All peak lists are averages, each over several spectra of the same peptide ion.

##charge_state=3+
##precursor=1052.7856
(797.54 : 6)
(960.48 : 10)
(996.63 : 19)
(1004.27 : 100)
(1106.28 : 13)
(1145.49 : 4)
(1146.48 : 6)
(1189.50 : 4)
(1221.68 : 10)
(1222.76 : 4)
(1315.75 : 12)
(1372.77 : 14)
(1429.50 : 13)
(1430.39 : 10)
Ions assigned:
b27^3: 1004.27
y19^2: 1106.28
y25^2: 1429.50
b11: 1146.48
b15-18^2: 797.54
b22-18^2: 1189.50
Assignment: GNQNDSTNDSIYNTSSNNSS[Phospho]NTLEMLKK
Probability correct: 10%
Runners-up: GNQNDSTNDSIYNTSSNNS[Phospho]SNTLEMLKK [10%]; GNQNDSTNDSIYNTS[Phospho]SNNSSNTLEMLKK [10%]; GNQNDSTNDSIYNTSS[Phospho]NNSSNTLEMLKK [10%]; anything else [60%]

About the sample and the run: Sample: Plasmodium falciparum. Dissociation method: CID. Fragment m/z values are accurate only to about 0.5.